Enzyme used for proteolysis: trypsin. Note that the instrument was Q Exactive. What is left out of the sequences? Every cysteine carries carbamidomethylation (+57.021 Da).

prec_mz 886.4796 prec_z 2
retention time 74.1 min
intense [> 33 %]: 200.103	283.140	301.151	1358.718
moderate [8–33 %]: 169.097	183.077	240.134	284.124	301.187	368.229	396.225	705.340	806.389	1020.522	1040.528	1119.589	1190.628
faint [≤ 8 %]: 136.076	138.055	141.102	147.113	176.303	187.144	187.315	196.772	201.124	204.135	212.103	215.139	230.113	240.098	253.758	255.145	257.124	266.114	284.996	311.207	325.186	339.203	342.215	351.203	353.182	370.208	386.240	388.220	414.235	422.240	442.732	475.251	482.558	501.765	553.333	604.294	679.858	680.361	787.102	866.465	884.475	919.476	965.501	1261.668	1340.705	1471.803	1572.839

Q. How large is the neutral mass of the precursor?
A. Applying (m/z − 1.00728) × 2 yields 1770.945 Da.

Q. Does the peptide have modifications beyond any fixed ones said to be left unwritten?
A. No, nothing to report.

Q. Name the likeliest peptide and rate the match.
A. AQTLPAAVTLTTESSPGK (99%)

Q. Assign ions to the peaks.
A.
m/z 141.102: int PA-CO
m/z 147.113: y1
m/z 169.097: int PA
m/z 183.077: b2-NH3
m/z 187.144: int TL-CO
m/z 200.103: b2
m/z 201.124: int VT
m/z 204.135: y2
m/z 212.103: int QT-H2O
m/z 215.139: int TL
m/z 230.113: int QT
m/z 240.134: int PAA
m/z 283.140: b3-H2O
m/z 284.124: b3-NH3
m/z 301.151: b3
m/z 301.187: y3
m/z 339.203: int PAAV
m/z 370.208: y4-H2O
m/z 386.240: a4
m/z 388.220: y4
m/z 396.225: b4-H2O
m/z 414.235: b4
m/z 475.251: y5
m/z 553.333: int PAAVTL
m/z 604.294: y6
m/z 679.858: y14²⁺
m/z 680.361: y14²⁺+i
m/z 705.340: y7
m/z 806.389: y8
m/z 919.476: y9
m/z 1020.522: y10
m/z 1119.589: y11
m/z 1190.628: y12
m/z 1261.668: y13
m/z 1340.705: y14-H2O
m/z 1358.718: y14
m/z 1471.803: y15
m/z 1572.839: y16